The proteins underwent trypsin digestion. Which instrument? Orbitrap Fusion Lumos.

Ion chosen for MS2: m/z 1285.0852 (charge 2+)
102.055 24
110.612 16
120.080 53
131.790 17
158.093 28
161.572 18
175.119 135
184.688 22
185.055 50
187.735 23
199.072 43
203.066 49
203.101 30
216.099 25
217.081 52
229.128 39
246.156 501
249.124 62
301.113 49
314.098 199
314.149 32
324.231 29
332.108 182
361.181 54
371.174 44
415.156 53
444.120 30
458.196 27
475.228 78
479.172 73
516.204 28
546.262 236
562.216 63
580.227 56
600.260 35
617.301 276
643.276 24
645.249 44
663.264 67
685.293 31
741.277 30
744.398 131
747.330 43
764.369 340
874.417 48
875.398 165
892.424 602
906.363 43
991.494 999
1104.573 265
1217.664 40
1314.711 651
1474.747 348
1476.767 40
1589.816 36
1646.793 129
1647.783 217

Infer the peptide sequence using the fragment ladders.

For the precursor at m/z 1285.0852 in charge state 2+, the neutral mass is 2568.156 Da.

Start at 19.018 (water plus a proton) and follow the y series from the C-terminus:
y1 175.119: +156.101 = R
y2 246.156: +71.037 = A
y3 361.181: +115.025 = D
y4 475.228: +114.047 = N
y5 546.262: +71.034 = A
y6 617.301: +71.039 = A
y7 764.369: +147.068 = F
y8 892.424: +128.055 = Q
y9 991.494: +99.070 = V
y10 1104.573: +113.079 = L/I
y11 1217.664: +113.091 = L/I
y12 1314.711: +97.047 = P
y13 1474.747: +160.036 = C(+57.02)
y15 1646.793: +172.046 = a gap consistent with D + G
Subtracting the last y ion from MH+: 922.37 = an unresolved gap

Starting from a proton (1.007), the b series reads from the N-terminus:
b2 203.066: +202.059 = a gap consistent with A + M, or D + S
b3 332.108: +129.042 = E
b4 479.172: +147.064 = F
b5 580.227: +101.055 = T

From b 580.227, y 1646.793 and the neutral mass: 343.15 = an unresolved gap

Sequence with mass gaps: <202.059>EFT<343.15><172.046>C(+57.02)PLLVQFAANDAR. Leu and Ile weigh the same, so both are written L.

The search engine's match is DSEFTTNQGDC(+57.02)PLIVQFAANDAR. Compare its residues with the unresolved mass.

202.059 = DS (calculated 202.059)
343.15 = TNQ (calculated 343.149)
172.046 = GD (calculated 172.048)
Its calculated mass is 2568.155 Da, and the precursor gives 2568.156.

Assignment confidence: 99%
Peak labels: 175.119 y1, 246.156 y2, 361.181 y3, 475.228 y4, 546.262 y5, 617.301 y6, 764.369 y7, 892.424 y8, 991.494 y9, 1104.573 y10, 1217.664 y11, 1314.711 y12, 1474.747 y13, 1646.793 y15, 203.066 b2, 332.108 b3, 479.172 b4, 580.227 b5, 158.093 y1-NH3, 229.128 y2-NH3, 458.196 y4-NH3, 874.417 y8-H2O, 875.398 y8-NH3, 185.055 b2-H2O, 314.098 b3-H2O, 562.216 b5-H2O, 663.264 b6-H2O, 199.072 int SE-H2O, 203.101 int TT, 216.099 int TN, 217.081 int SE, 249.124 int FT, 301.113 int QGD, 371.174 int C(+57.02)PL, 415.156 int NQGD, 102.055 Imm-E, 120.080 Imm-F, 1647.783 y15 isotope